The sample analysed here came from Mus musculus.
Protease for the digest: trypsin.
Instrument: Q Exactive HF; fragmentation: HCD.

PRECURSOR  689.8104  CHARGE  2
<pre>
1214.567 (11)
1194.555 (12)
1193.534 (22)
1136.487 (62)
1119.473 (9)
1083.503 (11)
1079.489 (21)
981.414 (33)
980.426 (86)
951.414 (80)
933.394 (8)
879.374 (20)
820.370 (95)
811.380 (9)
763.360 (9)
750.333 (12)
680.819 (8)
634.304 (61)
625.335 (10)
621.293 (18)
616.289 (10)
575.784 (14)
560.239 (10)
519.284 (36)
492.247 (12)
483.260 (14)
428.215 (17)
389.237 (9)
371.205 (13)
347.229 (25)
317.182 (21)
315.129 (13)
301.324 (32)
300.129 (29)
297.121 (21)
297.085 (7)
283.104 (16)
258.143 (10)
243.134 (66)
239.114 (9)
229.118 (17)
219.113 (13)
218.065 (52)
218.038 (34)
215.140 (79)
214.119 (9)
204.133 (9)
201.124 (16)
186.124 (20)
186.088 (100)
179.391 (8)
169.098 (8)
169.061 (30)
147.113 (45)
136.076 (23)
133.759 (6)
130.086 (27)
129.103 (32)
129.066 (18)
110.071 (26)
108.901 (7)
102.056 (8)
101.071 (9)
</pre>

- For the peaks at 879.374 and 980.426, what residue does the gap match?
  The gap equals 101.052 and corresponds to threonine (T), which has a residue mass of 101.048.

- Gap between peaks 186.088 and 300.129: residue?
  The peaks are 114.041 apart, matching asparagine (N) with residue mass 114.043.

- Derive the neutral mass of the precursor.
  It comes to 1377.606 Da, via (m/z − 1.00728) × 2.

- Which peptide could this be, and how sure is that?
  GQNVTEEECLEK, probability 99%

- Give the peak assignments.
  101.071 Imm-Q, 102.056 Imm-E, 129.103 y(1)-H2O, 130.086 y(1)-NH3, 147.113 y(1), 169.061 b(2)-NH3, 186.088 b(2), 258.143 y(2)-H2O, 283.104 b(3)-NH3, 300.129 b(3), 389.237 y(3), 492.247 y(4), 621.293 y(5), 750.333 y(6), 879.374 y(7), 980.426 y(8), 1079.489 y(9), 1193.534 y(10)

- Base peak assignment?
  The signal at m/z 186.088 corresponds to b(2), namely the first 2 residues (GQ), charge 1+.